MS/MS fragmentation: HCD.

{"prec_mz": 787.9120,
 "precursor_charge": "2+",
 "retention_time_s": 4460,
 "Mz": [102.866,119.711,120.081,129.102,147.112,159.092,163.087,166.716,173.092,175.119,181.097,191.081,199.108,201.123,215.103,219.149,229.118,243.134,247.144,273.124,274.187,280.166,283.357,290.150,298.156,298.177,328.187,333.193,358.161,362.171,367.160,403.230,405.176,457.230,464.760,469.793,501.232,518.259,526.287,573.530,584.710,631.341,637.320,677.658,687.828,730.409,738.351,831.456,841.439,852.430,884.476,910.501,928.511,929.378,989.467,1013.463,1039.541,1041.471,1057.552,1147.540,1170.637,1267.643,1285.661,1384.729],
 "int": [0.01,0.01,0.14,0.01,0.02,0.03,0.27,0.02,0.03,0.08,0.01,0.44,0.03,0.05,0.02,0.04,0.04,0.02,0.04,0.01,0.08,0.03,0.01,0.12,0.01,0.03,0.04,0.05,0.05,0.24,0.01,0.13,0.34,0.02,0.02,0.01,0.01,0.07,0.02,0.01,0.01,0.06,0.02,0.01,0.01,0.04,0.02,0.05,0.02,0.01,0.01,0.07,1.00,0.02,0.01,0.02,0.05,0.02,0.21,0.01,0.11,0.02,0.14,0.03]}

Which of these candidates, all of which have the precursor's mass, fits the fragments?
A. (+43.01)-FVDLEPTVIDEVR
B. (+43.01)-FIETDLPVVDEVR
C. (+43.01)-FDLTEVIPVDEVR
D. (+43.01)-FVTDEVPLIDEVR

Pick A, (+43.01)-FVDLEPTVIDEVR.

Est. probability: 0.99
Fragment assignments:
175.119: y_1
274.187: y_2
403.230: y_3
631.341: y_5
730.409: y_6
831.456: y_7
928.511: y_8
464.760: y_8^2
1170.637: y_10
1285.661: y_11
1384.729: y_12
191.081: b_1
290.150: b_2
405.176: b_3
518.259: b_4
1057.552: b_9
501.232: y_4-NH3
910.501: y_8-H2O
1267.643: y_11-H2O
1039.541: b_9-H2O
163.087: a_1
181.097: internal-PT-H2O
199.108: internal-PT
201.123: internal-TV
215.103: internal-VD
229.118: internal-DL
243.134: internal-LE
280.166: internal-PTV-H2O
298.177: internal-PTV
328.187: internal-VDL
358.161: internal-DLE
457.230: internal-VDLE
526.287: internal-PTVID
120.081: imm. F